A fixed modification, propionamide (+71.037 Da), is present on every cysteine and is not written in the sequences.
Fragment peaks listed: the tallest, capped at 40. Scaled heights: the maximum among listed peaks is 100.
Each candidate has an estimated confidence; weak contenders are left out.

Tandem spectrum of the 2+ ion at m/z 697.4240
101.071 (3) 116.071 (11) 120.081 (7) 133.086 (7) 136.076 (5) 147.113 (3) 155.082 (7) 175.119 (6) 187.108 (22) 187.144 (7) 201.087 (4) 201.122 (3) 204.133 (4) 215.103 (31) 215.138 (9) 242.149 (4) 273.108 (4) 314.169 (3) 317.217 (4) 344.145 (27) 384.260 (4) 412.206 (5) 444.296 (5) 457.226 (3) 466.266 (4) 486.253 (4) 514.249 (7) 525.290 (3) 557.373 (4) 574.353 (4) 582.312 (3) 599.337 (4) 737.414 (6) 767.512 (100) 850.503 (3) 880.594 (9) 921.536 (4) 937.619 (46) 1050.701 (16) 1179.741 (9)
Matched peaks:
- y1, 175.119
- y4, 444.296
- y5, 557.373
- y7, 767.512
- y7^2, 384.260
- y8, 880.594
- y9, 937.619
- y10, 1050.701
- y11, 1179.741
- b2, 215.103
- b3, 344.145
- b4, 457.226
- b5, 514.249
- a2, 187.108
- a5, 486.253
- internal-E(me)E, 273.108
Assignment: AE(me)ELGLPILGVLR
Confidence: 0.85
Chemical formula: C64H112N16O18 | Cleavages seen: 8 of 12 | Protein's organism: Bos taurus

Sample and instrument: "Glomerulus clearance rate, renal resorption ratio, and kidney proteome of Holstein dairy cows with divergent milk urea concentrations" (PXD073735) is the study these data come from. The sample under study is from Bos taurus. The peptides result from digestion with trypsin. The measurements were made on Q Exactive HF.